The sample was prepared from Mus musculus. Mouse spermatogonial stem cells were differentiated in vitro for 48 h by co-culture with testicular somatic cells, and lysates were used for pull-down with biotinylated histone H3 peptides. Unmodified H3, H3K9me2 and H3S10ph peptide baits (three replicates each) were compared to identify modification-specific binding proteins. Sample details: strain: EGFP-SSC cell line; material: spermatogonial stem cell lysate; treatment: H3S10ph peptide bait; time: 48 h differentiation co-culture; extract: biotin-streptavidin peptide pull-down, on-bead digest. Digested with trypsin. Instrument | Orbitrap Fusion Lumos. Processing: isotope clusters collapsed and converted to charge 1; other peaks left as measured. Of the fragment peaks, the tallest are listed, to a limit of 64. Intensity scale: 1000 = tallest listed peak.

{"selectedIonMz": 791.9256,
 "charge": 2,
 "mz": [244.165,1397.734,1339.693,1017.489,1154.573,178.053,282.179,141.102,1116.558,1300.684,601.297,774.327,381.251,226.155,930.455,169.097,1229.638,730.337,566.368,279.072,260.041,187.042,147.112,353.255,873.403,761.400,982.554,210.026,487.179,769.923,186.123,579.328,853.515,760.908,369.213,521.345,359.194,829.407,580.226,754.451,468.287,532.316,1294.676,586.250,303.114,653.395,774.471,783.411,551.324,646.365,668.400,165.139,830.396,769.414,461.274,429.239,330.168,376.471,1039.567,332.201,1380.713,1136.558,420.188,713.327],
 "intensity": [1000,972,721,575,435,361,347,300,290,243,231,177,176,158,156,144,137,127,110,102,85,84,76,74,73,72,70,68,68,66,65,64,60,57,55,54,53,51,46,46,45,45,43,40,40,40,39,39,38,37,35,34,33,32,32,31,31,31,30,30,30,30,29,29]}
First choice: [Carbamidomethyl]-KPALVSTVEGGQDPK
ID confidence: favoured, 75%
Alternatives: K[Carbamidomethyl]PALVSTVEGGQDPK [outside chance, 10%]
Protein: Protein RRP5 homolog (Pdcd11, Q6NS46) | Position in protein: 707-721 | Protein's organism: Mus musculus
Marked peaks for the leading candidate: 244.17 = y2, 1397.73 = y14, 1339.69 = b13, 1017.49 = y10, 282.18 = PAL internal, 141.10 = PA-CO internal, 1116.56 = y11, 1300.68 = y13, 601.30 = y6, 381.25 = PALV internal, 226.16 = y2-H2O, 930.46 = y9, 169.10 = PA internal, 1229.64 = y12, 730.34 = y7, 566.37 = b5, 147.11 = y1, 982.55 = b9, 186.12 = b1, 853.52 = b8, 369.21 = b7-NH3++, 359.19 = y3, 829.41 = y8, 754.45 = b7, 653.40 = b6, 783.41 = prec-NH3++, 330.17 = TVE internal, 1039.57 = b10, 1380.71 = y14-NH3